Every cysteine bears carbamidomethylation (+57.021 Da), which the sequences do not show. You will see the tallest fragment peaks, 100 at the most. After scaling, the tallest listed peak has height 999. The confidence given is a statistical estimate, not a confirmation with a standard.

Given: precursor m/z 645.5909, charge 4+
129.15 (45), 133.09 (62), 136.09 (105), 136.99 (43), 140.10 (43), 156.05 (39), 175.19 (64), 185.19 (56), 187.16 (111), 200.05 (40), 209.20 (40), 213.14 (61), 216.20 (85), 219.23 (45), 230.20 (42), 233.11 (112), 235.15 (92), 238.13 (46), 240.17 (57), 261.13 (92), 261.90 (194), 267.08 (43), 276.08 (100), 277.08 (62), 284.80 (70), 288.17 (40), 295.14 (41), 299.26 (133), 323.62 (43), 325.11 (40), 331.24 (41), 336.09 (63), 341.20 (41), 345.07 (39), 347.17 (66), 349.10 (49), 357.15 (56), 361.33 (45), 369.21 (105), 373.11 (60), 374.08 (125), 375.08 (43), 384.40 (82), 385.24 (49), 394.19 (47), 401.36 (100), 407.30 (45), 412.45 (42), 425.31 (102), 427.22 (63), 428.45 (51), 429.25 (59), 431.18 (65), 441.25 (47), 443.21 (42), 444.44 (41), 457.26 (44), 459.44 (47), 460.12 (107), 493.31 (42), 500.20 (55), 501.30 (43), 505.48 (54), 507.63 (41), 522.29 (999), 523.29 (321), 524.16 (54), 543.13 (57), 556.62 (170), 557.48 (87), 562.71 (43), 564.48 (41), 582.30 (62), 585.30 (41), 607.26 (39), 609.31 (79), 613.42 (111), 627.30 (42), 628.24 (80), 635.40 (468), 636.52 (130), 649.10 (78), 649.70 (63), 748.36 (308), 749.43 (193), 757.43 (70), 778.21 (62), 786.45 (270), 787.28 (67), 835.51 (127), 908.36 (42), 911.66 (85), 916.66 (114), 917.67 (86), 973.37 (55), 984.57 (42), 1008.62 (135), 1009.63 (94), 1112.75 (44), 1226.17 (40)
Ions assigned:
  522.29 y4+
  635.40 y5+
  523.29 y4+ 13C
  748.36 y6+
  786.45 b13++
  261.90 y4++
  749.43 y6+ 13C
  1008.62 y8+
  636.52 y5+ 13C
  916.66 b15++
  613.42 b10++
  187.16 b3++
  136.09 immonium Y
  425.31 y3+
  1009.63 y8+ 13C
  911.66 y7+
  757.43 b6+
  175.19 y1+
  373.11 b3+
  240.17 b2-H2O+
  984.57 b8+
  230.20 a2+
  288.17 y2+
  1226.17 y20++
Sequences that fit:
- KEDRIDVQQLACDPYLLPHIR	very strong
Molecular formula: C113H183N33O34S
Theoretical neutral mass: 2578.3326 Da
Matched intensity: 47%
Backbone bonds with an ion: 13 of 20
Taxon: Homo sapiens
Observed mass: 2578.334 Da
Residues whose order the peaks leave open: E2-D3, R4-D6, V7-Q8, Q9-L10, A11-D13

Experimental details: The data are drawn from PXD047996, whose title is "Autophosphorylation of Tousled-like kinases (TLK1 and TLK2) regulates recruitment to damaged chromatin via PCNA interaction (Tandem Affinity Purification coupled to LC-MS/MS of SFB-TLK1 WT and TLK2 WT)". The sample is from Homo sapiens. Recorded for this sample: strain: HEK293T; material: cell lysate, soluble fraction; genotype: overexpression of SFB-tagged TLK2 wild type; treatment: bait SFB-TLK2; time: 24 hours after transfection; medium: DMEM with 10% fetal bovine serum; extract: tandem affinity purification (streptavidin, S-protein). Instrument: Orbitrap Fusion. Fragment m/z values are accurate only to about 0.5.